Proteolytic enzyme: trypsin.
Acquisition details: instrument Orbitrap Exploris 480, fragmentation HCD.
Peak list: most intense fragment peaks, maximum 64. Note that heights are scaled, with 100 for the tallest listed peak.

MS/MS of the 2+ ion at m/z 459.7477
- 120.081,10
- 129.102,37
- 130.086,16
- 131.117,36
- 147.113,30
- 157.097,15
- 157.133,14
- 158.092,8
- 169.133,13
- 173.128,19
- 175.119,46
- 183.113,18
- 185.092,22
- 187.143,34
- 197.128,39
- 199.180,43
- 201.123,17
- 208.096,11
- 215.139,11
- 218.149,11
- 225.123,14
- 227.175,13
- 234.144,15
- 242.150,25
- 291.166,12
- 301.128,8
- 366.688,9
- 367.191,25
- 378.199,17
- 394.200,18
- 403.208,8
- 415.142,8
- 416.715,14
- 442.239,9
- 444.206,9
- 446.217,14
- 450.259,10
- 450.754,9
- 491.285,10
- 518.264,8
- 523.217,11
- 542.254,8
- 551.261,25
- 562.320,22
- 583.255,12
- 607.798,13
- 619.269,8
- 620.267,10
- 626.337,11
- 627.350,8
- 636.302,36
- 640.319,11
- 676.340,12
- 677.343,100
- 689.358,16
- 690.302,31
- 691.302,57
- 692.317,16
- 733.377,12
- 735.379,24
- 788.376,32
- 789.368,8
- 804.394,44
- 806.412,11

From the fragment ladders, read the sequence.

The neutral mass is 917.481 Da for the 2+ precursor at m/z 459.7477.

y-ion series, C-terminus onward, starting at 19.018 (water plus a proton):
y1 147.113: +128.095 = K
y2 234.144: +87.031 = S
y3 291.166: +57.022 = G
y4 378.199: +87.033 = S
y5 491.285: +113.086 = L/I
y6 562.320: +71.035 = A
y7 677.343: +115.023 = D
What remains between the final y ion and the whole peptide (MH+)? 241.15 = a gap that fits L/I + Q (order open)

Sequence with mass gaps: [gap 241.15]DALSGSK. Each L may be isoleucine.

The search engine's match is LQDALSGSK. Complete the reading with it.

241.15: LQ, 241.143 by calculation
The whole peptide comes to 917.482 Da, against 917.481 measured.

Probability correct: 0.99
Assignments: 147.113 y1 | 234.144 y2 | 291.166 y3 | 378.199 y4 | 491.285 y5 | 562.320 y6 | 677.343 y7 | 403.208 y8²⁺ | 242.150 b2 | 129.102 y1-H2O | 130.086 y1-NH3 | 788.376 y8-NH3 | 394.200 y8-H2O²⁺ | 225.123 b2-NH3